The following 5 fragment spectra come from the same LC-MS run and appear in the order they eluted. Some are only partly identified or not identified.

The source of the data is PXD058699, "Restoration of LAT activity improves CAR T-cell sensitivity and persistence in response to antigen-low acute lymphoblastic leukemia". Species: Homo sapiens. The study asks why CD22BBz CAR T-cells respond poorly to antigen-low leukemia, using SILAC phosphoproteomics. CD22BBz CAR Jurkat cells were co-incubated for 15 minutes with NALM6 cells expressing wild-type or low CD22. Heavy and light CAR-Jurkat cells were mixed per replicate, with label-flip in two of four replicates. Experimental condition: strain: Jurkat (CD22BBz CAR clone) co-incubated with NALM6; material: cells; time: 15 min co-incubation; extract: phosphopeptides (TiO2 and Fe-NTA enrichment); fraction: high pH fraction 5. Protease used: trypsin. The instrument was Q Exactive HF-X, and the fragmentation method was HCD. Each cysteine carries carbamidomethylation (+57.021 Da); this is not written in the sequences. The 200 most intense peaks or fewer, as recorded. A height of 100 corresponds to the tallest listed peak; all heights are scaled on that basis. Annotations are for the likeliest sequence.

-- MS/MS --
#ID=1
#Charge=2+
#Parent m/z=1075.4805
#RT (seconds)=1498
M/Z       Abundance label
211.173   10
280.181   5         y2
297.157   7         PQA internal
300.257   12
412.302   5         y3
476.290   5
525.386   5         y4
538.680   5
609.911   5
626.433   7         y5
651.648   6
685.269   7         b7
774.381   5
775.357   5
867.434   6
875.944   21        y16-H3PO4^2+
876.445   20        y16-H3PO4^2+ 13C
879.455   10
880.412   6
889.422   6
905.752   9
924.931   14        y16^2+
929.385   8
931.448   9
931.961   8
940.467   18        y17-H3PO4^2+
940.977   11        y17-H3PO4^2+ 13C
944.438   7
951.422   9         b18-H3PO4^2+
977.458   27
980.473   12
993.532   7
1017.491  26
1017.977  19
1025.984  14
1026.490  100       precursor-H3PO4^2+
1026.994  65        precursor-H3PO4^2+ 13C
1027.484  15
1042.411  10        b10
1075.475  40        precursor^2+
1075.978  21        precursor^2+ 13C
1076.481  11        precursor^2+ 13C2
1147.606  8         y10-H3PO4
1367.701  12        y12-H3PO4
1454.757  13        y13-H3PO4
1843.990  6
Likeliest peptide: GDEPQASGYHS[+79.9663]EGETLK[+4.0251]EK[+4.0251] - 95%
Observed mass: 2148.946 Da | Order not fixed by the main ion series: G1-E3, P4-S7, G8-H10, S11-E14, E18-K19

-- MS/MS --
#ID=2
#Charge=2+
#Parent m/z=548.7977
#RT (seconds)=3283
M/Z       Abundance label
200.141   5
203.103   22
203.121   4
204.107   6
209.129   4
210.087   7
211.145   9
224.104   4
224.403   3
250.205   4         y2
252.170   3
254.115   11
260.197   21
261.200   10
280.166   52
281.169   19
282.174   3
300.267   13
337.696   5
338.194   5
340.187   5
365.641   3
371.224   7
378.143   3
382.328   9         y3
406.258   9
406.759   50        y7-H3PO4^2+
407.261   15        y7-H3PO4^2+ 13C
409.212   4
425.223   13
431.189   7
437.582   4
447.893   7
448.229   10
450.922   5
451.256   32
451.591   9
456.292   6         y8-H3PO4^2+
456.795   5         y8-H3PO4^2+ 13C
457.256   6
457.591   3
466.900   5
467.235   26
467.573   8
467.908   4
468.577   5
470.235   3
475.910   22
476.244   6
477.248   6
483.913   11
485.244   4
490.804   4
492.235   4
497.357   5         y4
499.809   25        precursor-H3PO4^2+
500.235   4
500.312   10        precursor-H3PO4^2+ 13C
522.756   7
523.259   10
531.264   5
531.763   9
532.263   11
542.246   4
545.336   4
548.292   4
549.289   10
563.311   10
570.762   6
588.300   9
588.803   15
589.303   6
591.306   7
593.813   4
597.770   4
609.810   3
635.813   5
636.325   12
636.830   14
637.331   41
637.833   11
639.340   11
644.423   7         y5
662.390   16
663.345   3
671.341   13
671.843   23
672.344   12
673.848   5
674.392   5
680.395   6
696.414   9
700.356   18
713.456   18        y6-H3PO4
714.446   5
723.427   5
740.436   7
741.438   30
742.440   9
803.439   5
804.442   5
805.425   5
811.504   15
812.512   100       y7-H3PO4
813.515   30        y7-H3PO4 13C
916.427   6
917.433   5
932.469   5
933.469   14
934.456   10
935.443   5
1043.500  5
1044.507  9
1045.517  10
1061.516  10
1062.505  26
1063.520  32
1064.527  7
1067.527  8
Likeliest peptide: SVVS[+79.9663]FDK[+4.0251]VK[+4.0251] - 98%
Observed mass: 1095.581 Da | Order not fixed by the main ion series: S1-S4, V8-K9

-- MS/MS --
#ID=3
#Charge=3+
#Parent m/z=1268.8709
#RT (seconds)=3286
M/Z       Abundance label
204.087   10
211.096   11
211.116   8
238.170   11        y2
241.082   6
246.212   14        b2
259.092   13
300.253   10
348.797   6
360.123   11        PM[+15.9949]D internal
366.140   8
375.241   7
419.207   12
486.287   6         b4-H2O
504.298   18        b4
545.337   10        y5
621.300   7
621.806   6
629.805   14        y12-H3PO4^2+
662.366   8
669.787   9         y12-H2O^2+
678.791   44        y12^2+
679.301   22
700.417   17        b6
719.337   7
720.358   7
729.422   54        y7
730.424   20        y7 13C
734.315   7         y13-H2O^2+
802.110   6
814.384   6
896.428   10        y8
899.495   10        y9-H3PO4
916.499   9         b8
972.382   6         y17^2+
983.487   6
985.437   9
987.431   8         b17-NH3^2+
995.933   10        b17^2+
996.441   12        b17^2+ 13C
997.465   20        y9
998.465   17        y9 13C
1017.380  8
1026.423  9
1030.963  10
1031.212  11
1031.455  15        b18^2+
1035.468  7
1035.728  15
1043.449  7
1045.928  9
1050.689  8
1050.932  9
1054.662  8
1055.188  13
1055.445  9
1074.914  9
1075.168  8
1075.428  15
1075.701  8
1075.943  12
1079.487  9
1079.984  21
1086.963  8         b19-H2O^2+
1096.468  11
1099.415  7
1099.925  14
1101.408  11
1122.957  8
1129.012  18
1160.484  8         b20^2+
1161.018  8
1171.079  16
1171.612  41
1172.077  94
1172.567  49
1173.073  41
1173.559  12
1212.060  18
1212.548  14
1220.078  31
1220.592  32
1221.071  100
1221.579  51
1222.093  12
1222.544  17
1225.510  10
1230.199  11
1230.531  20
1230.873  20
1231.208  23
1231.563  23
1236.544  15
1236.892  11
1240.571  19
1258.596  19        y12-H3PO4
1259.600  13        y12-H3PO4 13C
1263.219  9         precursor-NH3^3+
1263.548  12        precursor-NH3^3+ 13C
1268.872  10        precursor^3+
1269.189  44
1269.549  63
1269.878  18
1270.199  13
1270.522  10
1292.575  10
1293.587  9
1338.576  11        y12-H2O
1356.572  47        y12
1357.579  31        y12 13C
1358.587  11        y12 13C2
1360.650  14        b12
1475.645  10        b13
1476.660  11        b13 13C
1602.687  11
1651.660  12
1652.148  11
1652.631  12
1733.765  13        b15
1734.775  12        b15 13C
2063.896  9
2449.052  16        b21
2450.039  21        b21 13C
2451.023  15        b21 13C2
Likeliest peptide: IK[+4.0251]EEPVSEEGEEDEEQEAEEEPM[+15.9949]DTS[+79.9663]PSGLHSK[+4.0251] - 95%
Observed mass: 3803.591 Da | Order not fixed by the main ion series: I1-K2, P5-V6, S7-E8, E9-E12, P22-D24, P27-S28, G29-H31, S32-K33

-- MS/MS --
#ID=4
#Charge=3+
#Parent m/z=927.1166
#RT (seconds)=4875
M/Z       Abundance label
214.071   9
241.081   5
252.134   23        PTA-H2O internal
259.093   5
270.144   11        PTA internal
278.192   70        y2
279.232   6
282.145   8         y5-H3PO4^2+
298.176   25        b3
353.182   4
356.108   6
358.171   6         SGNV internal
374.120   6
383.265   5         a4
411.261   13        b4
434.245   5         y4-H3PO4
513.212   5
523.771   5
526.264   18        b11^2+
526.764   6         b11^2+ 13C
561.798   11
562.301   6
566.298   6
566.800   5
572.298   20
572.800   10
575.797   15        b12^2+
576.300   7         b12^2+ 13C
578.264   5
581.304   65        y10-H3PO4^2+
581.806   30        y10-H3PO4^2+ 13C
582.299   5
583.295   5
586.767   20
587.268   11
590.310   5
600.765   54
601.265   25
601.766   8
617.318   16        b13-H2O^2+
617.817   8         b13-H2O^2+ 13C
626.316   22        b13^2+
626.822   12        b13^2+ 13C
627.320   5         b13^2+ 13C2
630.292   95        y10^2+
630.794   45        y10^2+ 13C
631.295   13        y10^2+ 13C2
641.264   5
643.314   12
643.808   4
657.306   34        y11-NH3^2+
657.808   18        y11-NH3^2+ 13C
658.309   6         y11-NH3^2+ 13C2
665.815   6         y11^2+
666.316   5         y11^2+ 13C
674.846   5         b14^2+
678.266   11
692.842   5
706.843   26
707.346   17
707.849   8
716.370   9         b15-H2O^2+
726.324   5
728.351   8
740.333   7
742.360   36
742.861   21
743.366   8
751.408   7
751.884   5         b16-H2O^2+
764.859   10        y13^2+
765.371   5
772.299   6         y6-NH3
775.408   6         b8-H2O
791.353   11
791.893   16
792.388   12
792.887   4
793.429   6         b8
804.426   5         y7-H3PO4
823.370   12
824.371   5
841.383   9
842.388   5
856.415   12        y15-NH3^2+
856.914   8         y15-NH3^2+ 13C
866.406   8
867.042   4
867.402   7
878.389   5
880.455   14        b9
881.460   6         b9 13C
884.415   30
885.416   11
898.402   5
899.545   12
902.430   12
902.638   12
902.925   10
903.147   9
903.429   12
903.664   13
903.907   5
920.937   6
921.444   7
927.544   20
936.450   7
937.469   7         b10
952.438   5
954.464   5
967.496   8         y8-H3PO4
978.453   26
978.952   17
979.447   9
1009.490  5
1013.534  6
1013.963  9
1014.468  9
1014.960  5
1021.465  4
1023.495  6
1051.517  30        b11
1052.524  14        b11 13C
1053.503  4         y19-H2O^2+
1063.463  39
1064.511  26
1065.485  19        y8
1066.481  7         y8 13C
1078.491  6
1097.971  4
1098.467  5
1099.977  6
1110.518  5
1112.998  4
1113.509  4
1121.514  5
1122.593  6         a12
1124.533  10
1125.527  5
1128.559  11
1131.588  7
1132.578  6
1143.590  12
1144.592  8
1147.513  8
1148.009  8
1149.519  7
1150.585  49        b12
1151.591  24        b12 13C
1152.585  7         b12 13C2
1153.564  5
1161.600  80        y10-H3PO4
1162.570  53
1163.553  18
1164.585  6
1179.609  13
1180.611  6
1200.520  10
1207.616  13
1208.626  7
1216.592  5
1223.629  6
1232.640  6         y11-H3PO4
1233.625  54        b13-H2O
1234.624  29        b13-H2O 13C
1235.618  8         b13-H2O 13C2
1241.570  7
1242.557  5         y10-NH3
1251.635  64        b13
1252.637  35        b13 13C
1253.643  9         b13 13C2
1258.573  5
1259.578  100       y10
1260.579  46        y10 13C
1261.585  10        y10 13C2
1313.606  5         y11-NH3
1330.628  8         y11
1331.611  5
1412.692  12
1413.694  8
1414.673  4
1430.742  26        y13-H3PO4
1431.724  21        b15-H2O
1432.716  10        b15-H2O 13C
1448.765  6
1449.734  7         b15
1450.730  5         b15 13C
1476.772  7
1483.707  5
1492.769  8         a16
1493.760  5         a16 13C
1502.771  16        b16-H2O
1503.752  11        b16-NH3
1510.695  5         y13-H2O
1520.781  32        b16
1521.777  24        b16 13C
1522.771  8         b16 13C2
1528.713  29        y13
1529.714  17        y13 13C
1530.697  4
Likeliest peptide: SPLLSASHSGNVTPTAPPYLQESS[+79.9663]PR[+6.0201] - 80% / SPLLSASHSGNVTPTAPPYLQES[+79.9663]SPR[+6.0201] - 20%
Observed mass: 2778.328 Da

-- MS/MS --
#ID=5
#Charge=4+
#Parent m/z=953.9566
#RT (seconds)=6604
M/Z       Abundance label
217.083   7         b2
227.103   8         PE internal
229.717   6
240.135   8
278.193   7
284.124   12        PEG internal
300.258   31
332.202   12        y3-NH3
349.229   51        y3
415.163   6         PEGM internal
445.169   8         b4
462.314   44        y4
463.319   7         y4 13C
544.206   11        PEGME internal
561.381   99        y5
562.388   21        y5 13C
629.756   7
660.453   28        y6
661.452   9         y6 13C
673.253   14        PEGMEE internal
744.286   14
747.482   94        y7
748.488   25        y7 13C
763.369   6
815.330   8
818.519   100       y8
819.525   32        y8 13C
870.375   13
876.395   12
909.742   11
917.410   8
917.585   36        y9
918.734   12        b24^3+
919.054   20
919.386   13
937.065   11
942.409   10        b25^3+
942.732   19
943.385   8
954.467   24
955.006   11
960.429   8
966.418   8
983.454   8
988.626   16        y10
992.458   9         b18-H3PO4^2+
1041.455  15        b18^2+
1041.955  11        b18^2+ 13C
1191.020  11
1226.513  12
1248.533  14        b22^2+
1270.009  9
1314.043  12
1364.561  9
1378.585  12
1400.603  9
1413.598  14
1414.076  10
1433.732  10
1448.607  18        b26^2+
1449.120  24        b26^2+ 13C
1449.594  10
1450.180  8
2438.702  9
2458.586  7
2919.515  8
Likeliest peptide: SENNSS[+79.9663]NSDIVHVEK[+4.0251]EEVPEGMEEAAVASVVLPAR[+6.0201] - 30% / SENNS[+79.9663]SNSDIVHVEK[+4.0251]EEVPEGMEEAAVASVVLPAR[+6.0201] - 30% / SENNSSNS[+79.9663]DIVHVEK[+4.0251]EEVPEGMEEAAVASVVLPAR[+6.0201] - 30%
Observed mass: 3811.797 Da